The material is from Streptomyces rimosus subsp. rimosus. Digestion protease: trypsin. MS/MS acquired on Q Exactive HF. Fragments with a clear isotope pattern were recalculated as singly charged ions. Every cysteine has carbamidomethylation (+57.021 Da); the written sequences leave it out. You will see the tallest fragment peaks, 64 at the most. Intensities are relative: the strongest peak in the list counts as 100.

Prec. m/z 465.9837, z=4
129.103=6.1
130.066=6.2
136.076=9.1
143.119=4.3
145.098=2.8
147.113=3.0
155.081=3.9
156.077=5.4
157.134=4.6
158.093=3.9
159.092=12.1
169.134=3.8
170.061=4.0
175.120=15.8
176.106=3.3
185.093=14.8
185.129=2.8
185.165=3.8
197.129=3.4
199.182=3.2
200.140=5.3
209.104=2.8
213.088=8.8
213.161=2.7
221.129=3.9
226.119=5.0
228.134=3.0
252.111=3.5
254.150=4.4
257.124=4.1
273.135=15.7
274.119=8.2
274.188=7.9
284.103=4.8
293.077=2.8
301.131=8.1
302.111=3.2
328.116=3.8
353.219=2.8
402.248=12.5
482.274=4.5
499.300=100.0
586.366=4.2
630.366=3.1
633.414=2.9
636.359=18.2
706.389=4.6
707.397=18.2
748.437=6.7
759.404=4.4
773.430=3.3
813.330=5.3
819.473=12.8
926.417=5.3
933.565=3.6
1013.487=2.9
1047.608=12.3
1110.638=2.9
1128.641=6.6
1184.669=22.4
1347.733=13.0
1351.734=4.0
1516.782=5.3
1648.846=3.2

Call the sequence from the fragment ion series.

A precursor at m/z 465.9837 with charge 4+ means a neutral mass of 1859.906 Da.

y ladder from the C-terminus, baseline water + proton = 19.018:
y1 175.120: +156.102 = R
y2 274.188: +99.068 = V
y3 402.248: +128.060 = Q
y4 499.300: +97.052 = P
y5 636.359: +137.059 = H
y6 707.397: +71.038 = A
y8 933.565: +226.168 = perhaps L/I + L/I
y9 1047.608: +114.043 = N
y10 1184.669: +137.061 = H
y11 1347.733: +163.064 = Y
y13 1648.846: +301.113 = a gap that could be D + W
Gap from the last y ion to MH+: 212.07 = a gap that could be D + P

Start at 1.007 (a proton) and follow the b series from the N-terminus:
b2 213.088: +212.081 = a gap that could be D + P
b3 328.116: +115.028 = D

Across the two ladders, b 328.116 to the complement of y 1347.733: 186.07 = W

From these steps alone: [212.081]DWYHN[226.168]AHPQVR.

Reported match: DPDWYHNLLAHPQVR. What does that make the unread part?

Gap 212.081 -> DP (212.080)
Gap 226.168 -> LL (226.168)
Whole peptide: calculated 1859.907 Da, measured 1859.906.

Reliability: 0.99
Explained peaks: 175.120 = y1, 274.188 = y2, 402.248 = y3, 499.300 = y4, 636.359 = y5, 707.397 = y6, 933.565 = y8, 1047.608 = y9, 1184.669 = y10, 1347.733 = y11, 1648.846 = y13, 213.088 = b2, 328.116 = b3, 158.093 = y1-NH3, 482.274 = y4-NH3, 1516.782 = y12-NH3, 185.093 = a2, 157.134 = internal-LA-CO, 185.129 = internal-LA, 200.140 = internal-NL-CO, 209.104 = internal-AH, 226.119 = internal-PQ, 228.134 = internal-NL, 252.111 = internal-HN, 273.135 = internal-YH-CO, 301.131 = internal-YH, 813.330 = internal-PDWYHN, 136.076 = Imm-Y, 159.092 = Imm-W